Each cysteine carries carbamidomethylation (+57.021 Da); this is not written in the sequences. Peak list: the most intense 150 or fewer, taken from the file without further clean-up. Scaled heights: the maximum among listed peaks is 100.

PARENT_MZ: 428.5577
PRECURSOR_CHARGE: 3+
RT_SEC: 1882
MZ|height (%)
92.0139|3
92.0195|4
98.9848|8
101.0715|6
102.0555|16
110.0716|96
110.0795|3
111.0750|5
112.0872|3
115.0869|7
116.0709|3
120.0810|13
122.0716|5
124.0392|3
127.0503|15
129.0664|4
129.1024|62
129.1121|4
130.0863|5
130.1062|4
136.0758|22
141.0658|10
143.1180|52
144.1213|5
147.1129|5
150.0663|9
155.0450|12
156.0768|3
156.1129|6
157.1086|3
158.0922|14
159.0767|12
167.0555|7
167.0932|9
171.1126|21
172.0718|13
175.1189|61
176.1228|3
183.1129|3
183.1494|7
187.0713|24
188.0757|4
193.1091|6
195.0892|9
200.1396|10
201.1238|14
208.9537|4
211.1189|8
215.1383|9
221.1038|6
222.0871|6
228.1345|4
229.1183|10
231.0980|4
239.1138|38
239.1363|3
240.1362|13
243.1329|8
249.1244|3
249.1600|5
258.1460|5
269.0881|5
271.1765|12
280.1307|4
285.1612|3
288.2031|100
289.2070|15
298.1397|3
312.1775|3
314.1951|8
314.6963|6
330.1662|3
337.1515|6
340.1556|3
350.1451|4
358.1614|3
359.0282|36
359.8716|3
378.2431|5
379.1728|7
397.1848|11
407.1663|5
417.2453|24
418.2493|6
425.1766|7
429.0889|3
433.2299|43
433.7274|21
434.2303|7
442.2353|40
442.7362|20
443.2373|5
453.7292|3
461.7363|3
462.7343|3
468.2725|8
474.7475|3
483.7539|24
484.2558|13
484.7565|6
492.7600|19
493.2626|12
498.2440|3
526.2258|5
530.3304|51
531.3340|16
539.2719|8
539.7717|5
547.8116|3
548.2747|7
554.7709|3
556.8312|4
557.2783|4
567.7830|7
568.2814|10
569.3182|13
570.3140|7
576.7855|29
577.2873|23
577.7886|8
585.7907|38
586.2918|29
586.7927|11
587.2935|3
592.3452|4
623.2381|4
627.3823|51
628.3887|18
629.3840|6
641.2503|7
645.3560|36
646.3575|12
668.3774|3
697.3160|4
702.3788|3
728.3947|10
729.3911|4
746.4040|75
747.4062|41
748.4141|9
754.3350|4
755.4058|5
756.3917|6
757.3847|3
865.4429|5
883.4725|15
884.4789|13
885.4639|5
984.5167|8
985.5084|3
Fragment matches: y1 +R (175.1189), y2 +L (288.2031), y3 +E (417.2453), y4 +I (530.3304), y5 +D (645.3560), y6 +T (746.4040), y7²⁺ +H (442.2353), y8 +T (984.5167), y8²⁺ (492.7600), y9²⁺ +E (557.2783), y10²⁺ +G (585.7907), b2 +IG (171.1126), b7 (754.3350), y1-H2O (157.1086), y1-NH3 (158.0922), y2-NH3 (271.1765), y6-H2O (728.3947), y7-H2O²⁺ (433.2299), y8-H2O²⁺ (483.7539), y9-H2O²⁺ (548.2747), y10-H2O²⁺ (576.7855), a2 (143.1180), GE-CO internal (159.0767), GE internal (187.0713), DI-CO internal (201.1238), TH-CO internal (211.1189), IE-CO internal (215.1383), TH-H2O internal (221.1038), DI internal (229.1183), ET internal (231.0980), TH internal (239.1138), IE internal (243.1329), TDI internal (330.1662), DIE internal (358.1614), GETH internal (425.1766), immonium E (102.0555), immonium H (110.0716), immonium R-NH3 (112.0872), immonium R (129.1121), immonium H 13C (111.0750), a2 13C (144.1213), y1 13C (176.1228), GE internal 13C (188.0757), y2 13C (289.2070), y3 13C (418.2493), y7-H2O²⁺ 13C (433.7274), y7-H2O²⁺ 13C2 (434.2303), y7²⁺ 13C (442.7362), y7²⁺ 13C2 (443.2373), y8-H2O²⁺ 13C (484.2558), y8-H2O²⁺ 13C2 (484.7565), y8²⁺ 13C (493.2626), y4 13C (531.3340), y10-H2O²⁺ 13C (577.2873), y10-H2O²⁺ 13C2 (577.7886), y10²⁺ 13C (586.2918), y10²⁺ 13C2 (586.7927), y10²⁺ 13C3 (587.2935), y5 13C (646.3575), y6 13C (747.4062), y6 13C2 (748.4141)
Match: IGETHTDIELR
Confidence in the match: confident, 99%
Not ruled out: none in contention
Mods: none
Molecular formula: C54H90N16O20
Monoisotopic mass: 1282.6517 Da
Precursor error: -0.4 ppm
Intensity explained: 64%
Cleavages seen: 10 of 10
Precursor neutral mass: 1282.651 Da
Stretches of unproven order: none

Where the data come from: The biological source of the sample is Sus scrofa domesticus. Porcine hearts decellularized and processed to ECM hydrogel; bottom-up proteomics digestion; LC-MS/MS on Q Exactive HF. Recorded for this sample: material: decellularized heart extracellular matrix hydrogel. Proteins were digested with trypsin. Note that the data were acquired on Q Exactive HF with HCD fragmentation.